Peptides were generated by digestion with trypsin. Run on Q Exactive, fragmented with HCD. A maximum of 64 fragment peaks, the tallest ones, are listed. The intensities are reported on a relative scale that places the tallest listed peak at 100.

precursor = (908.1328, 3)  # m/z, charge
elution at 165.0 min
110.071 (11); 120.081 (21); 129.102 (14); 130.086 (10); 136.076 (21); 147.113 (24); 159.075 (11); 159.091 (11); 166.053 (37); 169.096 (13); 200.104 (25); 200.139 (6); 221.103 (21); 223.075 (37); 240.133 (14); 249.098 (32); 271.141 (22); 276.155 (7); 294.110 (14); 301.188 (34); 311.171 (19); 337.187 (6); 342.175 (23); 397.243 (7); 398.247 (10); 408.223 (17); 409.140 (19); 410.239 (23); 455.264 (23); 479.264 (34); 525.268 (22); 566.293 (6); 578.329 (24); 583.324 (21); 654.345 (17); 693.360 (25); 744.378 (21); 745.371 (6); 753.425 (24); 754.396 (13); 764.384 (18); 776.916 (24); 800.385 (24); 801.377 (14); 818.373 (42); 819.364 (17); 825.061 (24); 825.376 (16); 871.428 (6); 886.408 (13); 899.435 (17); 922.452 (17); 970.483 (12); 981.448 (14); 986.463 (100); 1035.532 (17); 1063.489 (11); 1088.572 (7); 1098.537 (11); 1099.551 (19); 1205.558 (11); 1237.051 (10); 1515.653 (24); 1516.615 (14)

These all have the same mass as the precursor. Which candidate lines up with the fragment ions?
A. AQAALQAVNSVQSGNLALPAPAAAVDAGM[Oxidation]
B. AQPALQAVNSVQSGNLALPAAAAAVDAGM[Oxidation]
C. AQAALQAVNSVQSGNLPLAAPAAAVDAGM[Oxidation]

A: AQAALQAVNSVQSGNLALPAPAAAVDAGM[Oxidation]. b and y ions that find a matching peak: 14 for A, 5 for B and 12 for C.

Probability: 99%
Labelled peaks: 159.075 [y2-CH4SO], 166.053 [y1], 200.104 [b2], 223.075 [y2], 240.133 [int. APA], 271.141 [b3], 294.110 [y3], 311.171 [int. APAA], 337.187 [int. PAPA], 342.175 [b4], 408.223 [int. PAPAA], 409.140 [y4], 410.239 [int. PAAAV], 455.264 [b5], 479.264 [int. PAPAAA], 525.268 [int. PAAAVD], 566.293 [b6-NH3], 583.324 [b6], 654.345 [b7], 753.425 [b8], 818.373 [y9], 986.463 [y11], 1099.551 [y12]